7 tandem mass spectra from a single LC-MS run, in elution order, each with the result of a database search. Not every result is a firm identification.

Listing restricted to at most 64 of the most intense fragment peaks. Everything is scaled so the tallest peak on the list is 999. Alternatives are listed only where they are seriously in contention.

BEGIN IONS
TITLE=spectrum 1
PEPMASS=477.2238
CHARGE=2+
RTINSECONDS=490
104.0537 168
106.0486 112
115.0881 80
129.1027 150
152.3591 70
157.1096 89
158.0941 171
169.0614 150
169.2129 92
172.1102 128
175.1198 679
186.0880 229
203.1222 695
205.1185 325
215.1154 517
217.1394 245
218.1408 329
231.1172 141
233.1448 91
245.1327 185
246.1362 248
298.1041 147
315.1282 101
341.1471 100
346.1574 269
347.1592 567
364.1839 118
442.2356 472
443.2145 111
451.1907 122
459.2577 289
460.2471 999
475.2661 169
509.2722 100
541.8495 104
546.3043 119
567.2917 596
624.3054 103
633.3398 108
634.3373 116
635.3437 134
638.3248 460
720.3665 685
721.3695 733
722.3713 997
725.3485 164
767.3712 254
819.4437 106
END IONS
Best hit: no peptide assigned

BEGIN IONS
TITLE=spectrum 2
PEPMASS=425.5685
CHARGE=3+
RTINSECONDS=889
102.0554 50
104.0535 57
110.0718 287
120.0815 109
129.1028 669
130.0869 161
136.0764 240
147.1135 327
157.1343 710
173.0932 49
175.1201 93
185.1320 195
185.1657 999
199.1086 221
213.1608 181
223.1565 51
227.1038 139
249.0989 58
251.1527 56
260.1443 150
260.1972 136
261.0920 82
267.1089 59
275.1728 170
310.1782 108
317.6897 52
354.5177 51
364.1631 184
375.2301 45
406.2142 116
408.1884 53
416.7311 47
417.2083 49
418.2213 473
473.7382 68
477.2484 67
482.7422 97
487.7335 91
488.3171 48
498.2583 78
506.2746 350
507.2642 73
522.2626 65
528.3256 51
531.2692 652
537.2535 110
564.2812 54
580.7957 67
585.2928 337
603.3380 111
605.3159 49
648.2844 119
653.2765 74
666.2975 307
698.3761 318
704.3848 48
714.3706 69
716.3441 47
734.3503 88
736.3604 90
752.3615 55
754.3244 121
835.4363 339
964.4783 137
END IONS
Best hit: none found

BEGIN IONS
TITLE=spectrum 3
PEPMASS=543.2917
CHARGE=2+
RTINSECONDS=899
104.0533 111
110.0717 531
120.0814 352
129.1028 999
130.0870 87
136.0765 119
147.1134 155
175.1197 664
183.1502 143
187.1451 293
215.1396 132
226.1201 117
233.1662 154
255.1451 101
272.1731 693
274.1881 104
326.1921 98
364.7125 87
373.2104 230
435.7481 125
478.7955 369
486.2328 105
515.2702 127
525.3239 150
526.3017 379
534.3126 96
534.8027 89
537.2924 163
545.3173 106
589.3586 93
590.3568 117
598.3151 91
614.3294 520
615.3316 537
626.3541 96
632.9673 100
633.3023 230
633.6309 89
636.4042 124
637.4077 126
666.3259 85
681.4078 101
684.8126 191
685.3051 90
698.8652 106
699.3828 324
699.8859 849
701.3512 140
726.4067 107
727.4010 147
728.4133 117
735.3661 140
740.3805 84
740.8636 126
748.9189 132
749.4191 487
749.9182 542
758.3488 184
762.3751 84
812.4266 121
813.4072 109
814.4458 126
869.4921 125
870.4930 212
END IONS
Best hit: no reliable match

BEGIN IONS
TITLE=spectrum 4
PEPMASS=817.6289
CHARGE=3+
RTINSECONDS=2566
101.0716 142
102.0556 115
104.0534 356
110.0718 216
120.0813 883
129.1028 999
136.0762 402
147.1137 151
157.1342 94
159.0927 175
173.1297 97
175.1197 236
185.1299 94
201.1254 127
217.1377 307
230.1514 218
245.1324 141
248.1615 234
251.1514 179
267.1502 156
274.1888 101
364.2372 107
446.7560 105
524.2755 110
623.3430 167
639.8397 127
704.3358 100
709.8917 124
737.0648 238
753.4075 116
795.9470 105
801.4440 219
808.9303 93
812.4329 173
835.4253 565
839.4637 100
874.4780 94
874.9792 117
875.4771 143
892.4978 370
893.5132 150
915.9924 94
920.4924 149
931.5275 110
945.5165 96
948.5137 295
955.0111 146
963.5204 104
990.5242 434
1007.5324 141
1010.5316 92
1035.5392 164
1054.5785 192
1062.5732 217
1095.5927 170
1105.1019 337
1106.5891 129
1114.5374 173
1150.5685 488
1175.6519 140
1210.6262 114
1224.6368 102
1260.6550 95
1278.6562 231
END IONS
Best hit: unknown
Several fragments fit a peptide of similar m/z: MLTKAEFVAALKDSLPDVFETK/3 at m/z 818.44, with y1 147.1137 | b2 245.1324 | y2 248.1615 | y4 524.2755 | y5 623.3430 | y7 835.4253 | b8 920.4924 | y9 1035.5392 | y10 1150.5685 | b11 1175.6519 | y11 1278.6562

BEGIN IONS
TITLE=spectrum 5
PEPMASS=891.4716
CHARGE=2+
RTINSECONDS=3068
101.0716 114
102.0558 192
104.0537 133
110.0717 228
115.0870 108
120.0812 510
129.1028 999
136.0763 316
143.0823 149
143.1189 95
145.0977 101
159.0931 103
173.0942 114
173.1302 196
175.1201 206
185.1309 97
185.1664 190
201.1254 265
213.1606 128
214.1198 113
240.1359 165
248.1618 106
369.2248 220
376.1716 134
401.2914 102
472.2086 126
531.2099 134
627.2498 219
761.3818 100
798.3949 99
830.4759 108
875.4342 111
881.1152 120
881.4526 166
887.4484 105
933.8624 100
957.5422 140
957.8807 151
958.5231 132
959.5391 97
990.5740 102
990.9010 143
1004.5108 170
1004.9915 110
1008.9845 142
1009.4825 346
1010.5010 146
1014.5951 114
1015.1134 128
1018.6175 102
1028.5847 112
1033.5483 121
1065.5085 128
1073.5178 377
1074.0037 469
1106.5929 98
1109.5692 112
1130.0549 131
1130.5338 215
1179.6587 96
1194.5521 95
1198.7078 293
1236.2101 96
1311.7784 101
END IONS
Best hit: unknown

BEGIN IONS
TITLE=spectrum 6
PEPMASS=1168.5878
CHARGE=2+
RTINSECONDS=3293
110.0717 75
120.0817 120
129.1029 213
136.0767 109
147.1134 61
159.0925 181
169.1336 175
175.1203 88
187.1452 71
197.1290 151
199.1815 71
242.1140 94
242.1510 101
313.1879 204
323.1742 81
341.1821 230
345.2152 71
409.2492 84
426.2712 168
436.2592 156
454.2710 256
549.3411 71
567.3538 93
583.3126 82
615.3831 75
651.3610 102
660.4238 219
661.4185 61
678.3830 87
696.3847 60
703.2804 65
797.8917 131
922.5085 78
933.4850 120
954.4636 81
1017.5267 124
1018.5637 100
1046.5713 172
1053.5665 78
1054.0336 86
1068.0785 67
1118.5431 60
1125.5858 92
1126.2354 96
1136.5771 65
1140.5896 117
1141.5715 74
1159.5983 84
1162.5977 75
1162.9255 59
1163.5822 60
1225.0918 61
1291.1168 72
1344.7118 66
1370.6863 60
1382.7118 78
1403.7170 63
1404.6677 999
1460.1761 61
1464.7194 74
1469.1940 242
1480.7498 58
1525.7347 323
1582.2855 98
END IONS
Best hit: no reliable match

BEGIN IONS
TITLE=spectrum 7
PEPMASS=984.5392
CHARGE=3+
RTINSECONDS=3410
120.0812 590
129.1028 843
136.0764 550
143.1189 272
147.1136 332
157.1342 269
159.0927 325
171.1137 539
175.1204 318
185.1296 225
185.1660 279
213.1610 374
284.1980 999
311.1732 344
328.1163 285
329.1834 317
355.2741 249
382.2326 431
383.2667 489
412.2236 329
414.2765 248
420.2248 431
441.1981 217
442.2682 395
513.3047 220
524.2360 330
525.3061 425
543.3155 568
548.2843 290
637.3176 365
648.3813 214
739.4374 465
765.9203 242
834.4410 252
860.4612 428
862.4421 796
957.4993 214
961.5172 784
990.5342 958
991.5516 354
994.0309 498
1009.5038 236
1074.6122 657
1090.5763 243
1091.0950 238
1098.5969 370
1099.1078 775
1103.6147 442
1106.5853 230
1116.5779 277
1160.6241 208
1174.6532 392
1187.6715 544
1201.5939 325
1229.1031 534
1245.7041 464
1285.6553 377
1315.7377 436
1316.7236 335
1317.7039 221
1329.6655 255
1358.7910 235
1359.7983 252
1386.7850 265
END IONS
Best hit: unassigned

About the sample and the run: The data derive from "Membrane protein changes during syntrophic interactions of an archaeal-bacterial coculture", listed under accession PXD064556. Species listed for the study: Nitratidesulfovibrio vulgaris str. Hildenborough and Methanococcus maripaludis S2. Conditions of this sample: material: whole cells; medium: CCMA medium, anaerobic, 37 °C; time: stationary phase. Peptides were generated by digestion with trypsin. MS/MS on Orbitrap Exploris 480, fragmentation by HCD.